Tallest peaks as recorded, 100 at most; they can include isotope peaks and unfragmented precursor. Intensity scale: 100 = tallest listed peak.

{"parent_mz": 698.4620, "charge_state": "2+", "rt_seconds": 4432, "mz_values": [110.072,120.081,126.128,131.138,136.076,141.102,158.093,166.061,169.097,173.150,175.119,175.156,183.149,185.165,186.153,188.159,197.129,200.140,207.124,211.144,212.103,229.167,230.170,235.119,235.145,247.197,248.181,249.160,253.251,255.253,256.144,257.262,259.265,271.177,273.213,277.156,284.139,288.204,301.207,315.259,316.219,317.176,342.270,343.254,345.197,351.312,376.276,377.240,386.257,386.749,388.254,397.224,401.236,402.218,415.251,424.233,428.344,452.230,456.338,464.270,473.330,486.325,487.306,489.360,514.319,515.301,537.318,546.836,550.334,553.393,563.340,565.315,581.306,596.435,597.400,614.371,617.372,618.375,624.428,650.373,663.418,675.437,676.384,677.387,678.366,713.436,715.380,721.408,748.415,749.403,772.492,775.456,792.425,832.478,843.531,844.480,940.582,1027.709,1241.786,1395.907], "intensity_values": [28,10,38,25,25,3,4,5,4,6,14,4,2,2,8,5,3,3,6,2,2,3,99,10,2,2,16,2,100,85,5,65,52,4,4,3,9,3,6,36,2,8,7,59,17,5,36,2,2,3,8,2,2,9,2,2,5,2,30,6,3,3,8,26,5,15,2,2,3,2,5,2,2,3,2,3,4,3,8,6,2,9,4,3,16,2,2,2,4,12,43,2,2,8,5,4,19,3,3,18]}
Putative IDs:
1) (tmt)-ILPAPWLK(tmt), 0.99
Modifications: a TMT 6/10/11-plex tag on the N-terminus and a TMT 6/10/11-plex tag on K8
Error: +2.8 ppm
Matched intensity: 40%
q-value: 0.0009
Precursor neutral mass: 1394.909 Da
Order not shown by the fragments: none
Peak assignments: 376.276 (y1), 489.360 (y2), 675.437 (y3), 772.492 (y4), 386.749 (y4++), 843.531 (y5), 940.582 (y6), 343.254 (b1), 456.338 (b2), 553.393 (b3), 624.428 (b4), 315.259 (a1), 428.344 (a2), 596.435 (a4), 1395.907 (p), 397.224 (int. PWL), 452.230 (int. PAPW), 565.315 (int. PAPWL), 230.170 (cleaved tag), 126.128 (reporter ion), 131.138 (reporter ion)

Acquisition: The sample was taken from Lathyrus oleraceus subsp. oleraceus. Protein isolate from pea seeds, TMT labelling, fractionation into 8 fractions per plex, LC-MS/MS on Q Exactive. The sample: material: seed protein isolate. The proteins were cleaved with trypsin. Instrument used: Q Exactive.